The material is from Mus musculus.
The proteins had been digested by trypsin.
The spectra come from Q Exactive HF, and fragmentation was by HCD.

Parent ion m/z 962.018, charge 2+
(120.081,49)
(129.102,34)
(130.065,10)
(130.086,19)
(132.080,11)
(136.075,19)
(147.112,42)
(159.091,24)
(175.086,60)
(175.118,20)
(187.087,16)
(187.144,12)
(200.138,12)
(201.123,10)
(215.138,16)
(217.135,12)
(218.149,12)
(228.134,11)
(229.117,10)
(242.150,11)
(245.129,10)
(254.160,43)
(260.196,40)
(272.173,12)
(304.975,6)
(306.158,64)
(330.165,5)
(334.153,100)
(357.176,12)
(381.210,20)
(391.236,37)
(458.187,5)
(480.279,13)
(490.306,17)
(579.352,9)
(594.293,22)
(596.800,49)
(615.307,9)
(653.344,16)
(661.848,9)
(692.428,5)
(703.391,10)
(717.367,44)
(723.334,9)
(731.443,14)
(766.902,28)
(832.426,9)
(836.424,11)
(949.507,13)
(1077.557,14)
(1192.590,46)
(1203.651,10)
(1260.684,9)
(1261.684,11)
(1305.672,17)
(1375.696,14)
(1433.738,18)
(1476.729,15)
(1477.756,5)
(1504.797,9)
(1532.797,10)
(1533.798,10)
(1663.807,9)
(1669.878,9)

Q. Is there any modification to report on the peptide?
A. Nope.

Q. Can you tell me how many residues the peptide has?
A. 17 residues in total.

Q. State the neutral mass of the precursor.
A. 1922.021 Da, the result of (m/z minus 1.00728) times 2.

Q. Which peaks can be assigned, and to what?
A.
m/z 129.102: y1-H2O
m/z 130.086: y1-NH3
m/z 147.112: y1
m/z 200.138: internal QV-CO
m/z 201.123: internal DI-CO
m/z 217.135: internal ML-CO
m/z 228.134: internal QV
m/z 229.117: internal DI
m/z 242.150: internal LQ
m/z 245.129: internal ML
m/z 254.160: b2
m/z 260.196: y2
m/z 357.176: internal LQD
m/z 391.236: y3
m/z 490.306: y4
m/z 594.293: b6
m/z 596.800: b11²⁺
m/z 653.344: b12²⁺
m/z 717.367: b13²⁺
m/z 723.334: b7
m/z 731.443: y6
m/z 766.902: b14²⁺
m/z 832.426: b15²⁺
m/z 836.424: b8
m/z 949.507: b9
m/z 1077.557: b10
m/z 1192.590: b11
m/z 1305.672: b12
m/z 1433.738: b13
m/z 1504.797: a14
m/z 1532.797: b14
m/z 1533.798: b14 iso1
m/z 1669.878: y15

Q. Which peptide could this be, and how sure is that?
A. PRPAGDELLQDIQVMLK
Reliability: very high
Competing matches: none in contention

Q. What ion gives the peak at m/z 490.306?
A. m/z: 490.306 | Ion: y4 | Description: the last 4 residues (VMLK), charge 1+